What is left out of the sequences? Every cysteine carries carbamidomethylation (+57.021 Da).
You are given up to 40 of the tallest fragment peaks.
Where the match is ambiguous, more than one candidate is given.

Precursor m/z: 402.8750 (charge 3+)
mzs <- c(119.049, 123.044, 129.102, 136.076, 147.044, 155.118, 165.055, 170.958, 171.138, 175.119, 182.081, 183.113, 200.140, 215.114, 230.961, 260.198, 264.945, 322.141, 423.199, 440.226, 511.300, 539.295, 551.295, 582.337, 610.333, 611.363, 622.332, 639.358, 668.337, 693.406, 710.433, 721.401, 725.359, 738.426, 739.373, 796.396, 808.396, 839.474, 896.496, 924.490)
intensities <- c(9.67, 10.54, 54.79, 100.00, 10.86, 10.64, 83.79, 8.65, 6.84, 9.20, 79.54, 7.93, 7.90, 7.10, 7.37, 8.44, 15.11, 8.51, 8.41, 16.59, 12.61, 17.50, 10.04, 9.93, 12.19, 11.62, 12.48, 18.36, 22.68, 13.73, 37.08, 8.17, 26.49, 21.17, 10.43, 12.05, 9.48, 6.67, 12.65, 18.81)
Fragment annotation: 182.081 y1+ +Y, 200.140 b2+ +KA, 639.358 b6+, 738.426 b7+ +V, 924.490 b9+ +EG, 322.141 y3-H2O+, 183.113 b2-NH3+, 551.295 b5-NH3+, 622.332 b6-NH3+, 721.401 b7-NH3+, 611.363 a6+, 710.433 a7+, 896.496 a9+, 440.226 APRD internal, 539.295 PRDAV internal, 668.337 PRDAVE internal, 136.076 imm. Y
Top candidate: KAPRDAVEGTY
Chance of being right: 0.99
Alternatives: n/a
Modified residues: none
Molecular formula: C52H83N15O18
Calculated mass: 1205.6041 Da
Precursor mass error: -0.7 ppm
Backbone bonds with an ion: 5 of 10
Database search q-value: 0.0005
Taxon: Caenorhabditis elegans
Residues whose order the peaks leave open: K1-A2, P3-A6, E8-G9

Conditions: The sample is from Caenorhabditis elegans. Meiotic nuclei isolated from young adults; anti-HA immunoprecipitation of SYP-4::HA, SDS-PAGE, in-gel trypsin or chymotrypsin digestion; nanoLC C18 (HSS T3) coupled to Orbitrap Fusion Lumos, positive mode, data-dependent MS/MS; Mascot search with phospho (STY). Protein digestion was performed with chymotrypsin.